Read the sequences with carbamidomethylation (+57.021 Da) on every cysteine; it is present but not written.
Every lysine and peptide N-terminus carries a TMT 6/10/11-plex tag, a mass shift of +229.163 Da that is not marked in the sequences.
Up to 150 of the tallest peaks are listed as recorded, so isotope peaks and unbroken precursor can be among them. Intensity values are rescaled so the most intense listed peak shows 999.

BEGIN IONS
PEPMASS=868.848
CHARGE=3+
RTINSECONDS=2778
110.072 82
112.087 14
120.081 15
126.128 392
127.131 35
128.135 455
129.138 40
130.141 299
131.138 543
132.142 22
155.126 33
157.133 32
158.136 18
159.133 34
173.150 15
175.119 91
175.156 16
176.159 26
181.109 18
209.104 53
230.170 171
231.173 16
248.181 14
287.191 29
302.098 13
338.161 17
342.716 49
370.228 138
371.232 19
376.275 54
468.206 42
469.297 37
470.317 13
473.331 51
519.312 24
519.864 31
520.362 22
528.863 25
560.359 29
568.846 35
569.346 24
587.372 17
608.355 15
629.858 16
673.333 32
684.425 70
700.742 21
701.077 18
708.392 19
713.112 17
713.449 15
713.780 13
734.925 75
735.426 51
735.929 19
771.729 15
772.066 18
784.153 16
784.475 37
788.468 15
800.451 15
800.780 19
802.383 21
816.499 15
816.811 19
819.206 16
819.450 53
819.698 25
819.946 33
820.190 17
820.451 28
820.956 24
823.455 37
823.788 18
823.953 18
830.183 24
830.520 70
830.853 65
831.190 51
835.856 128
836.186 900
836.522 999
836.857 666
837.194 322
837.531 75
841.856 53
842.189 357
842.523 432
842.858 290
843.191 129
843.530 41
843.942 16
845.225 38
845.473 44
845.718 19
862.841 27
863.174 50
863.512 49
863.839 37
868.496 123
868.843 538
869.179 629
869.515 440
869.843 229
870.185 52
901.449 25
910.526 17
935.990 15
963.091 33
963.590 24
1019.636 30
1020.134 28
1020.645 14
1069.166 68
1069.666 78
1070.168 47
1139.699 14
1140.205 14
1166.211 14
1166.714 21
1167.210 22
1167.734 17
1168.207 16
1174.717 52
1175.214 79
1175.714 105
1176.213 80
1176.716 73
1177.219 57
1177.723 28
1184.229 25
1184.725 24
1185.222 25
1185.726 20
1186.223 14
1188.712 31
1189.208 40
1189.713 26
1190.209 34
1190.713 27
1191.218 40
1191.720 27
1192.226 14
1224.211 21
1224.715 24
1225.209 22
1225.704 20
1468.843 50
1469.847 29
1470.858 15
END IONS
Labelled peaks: 175.12: y1 +R, 673.33: y6, 802.38: y7 +E, 901.45: y8 +V, 629.86: y9++ +K, 1468.84: y11 +PL, 734.93: y11++, 963.09: y13++ +KV, 1019.64: y14++ +I, 1069.17: y15++ +V, 713.11: y15+++, 287.19: b1 +G, 468.21: b2 +T(+79.97), 519.31: b5++ +VIK, 568.85: b6++ +V, 370.23: b2-H3PO4, 469.30: b3-H3PO4, 836.19: precursor-H3PO4+++, 862.84: precursor-H2O+++, 863.17: precursor-NH3+++, 868.84: precursor+++, 112.09: imm R-NH3, 230.17: tag ion, 126.13: reporter, 127.13: reporter, 128.14: reporter, 129.14: reporter, 130.14: reporter, 131.14: reporter, 132.14: reporter iso1, 231.17: tag ion iso1, 371.23: b2-H3PO4 iso1, 569.35: b6++ iso1, 713.45: y15+++ iso1, 713.78: y15+++ iso2, 735.43: y11++ iso1, 735.93: y11++ iso2, 836.52: precursor-H3PO4+++ iso1, 836.86: precursor-H3PO4+++ iso2, 837.19: precursor-H3PO4+++ iso3, 863.51: precursor-NH3+++ iso1, 863.84: precursor-NH3+++ iso2, 869.18: precursor+++ iso1, 869.52: precursor+++ iso2, 869.84: precursor+++ iso3, 963.59: y13++ iso1, 1020.13: y14++ iso1, 1020.65: y14++ iso2, 1069.67: y15++ iso1, 1070.17: y15++ iso2, 1469.85: y11 iso1, 1470.86: y11 iso2
Matches:
1. GT(+79.97)VIKVPLKVEQANNAR (prob. 0.99)
Molecular formula: C104[13C]12H202N28[15N]3O33P
Bonds covered: 11 of 16
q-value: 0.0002
Protein's organism: Mus musculus
Order not shown by the fragments: P7-L8, Q12-A16

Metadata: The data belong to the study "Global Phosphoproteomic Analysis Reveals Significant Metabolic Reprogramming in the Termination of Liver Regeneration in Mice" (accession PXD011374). Species sampled: Mus musculus. The sample: material: liver; extract: phosphopeptides (IMAC enrichment). Proteins were cut into peptides with trypsin. Acquisition details: instrument Q Exactive Plus, fragmentation HCD.